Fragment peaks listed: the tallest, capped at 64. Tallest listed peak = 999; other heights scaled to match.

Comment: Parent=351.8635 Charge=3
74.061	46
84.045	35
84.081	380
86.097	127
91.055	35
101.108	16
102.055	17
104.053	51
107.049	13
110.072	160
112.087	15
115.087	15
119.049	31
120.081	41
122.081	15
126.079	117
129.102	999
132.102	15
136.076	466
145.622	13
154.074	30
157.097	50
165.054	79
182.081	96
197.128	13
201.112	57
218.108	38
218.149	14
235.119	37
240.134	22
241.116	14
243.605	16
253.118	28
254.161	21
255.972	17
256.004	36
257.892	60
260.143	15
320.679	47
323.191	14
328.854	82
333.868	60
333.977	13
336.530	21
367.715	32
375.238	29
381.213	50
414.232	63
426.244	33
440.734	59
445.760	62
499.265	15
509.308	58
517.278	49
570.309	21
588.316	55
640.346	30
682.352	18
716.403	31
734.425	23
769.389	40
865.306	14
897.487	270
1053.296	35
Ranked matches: {"GVKEMKKAY": "99%"}
PTMs: none; Monoisotopic mass: 1052.5689 Da; Error: -0.2 ppm; Explained intensity: 63%; Backbone bonds with an ion: 7 of 8; Source protein: Charged multivesicular body protein 5 (CHMP5, Q9NZZ3); Position in protein: 112-120; Protein's organism: Homo sapiens
Fragment matches:
  182.081 y1
  253.118 y2
  381.213 y3
  509.308 y4
  640.346 y5
  320.679 y5++
  769.389 y6
  897.487 y7
  157.097 b2
  414.232 b4
  440.734 y7-NH3++
  129.102 a2
  260.143 internal-MK
  517.278 internal-KEMK
  84.045 imm(E-H2O)
  84.081 imm(K-NH3)
  101.108 imm(K)
  102.055 imm(E)
  104.053 imm(M)
  136.076 imm(Y)

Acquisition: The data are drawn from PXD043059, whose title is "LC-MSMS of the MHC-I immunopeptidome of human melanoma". Taxonomy: Homo sapiens. Conditions of this sample: extract: MHC class I immunoprecipitated peptides. A protease was not used on the sample before the peptides were measured. MS/MS acquired on orbitrap.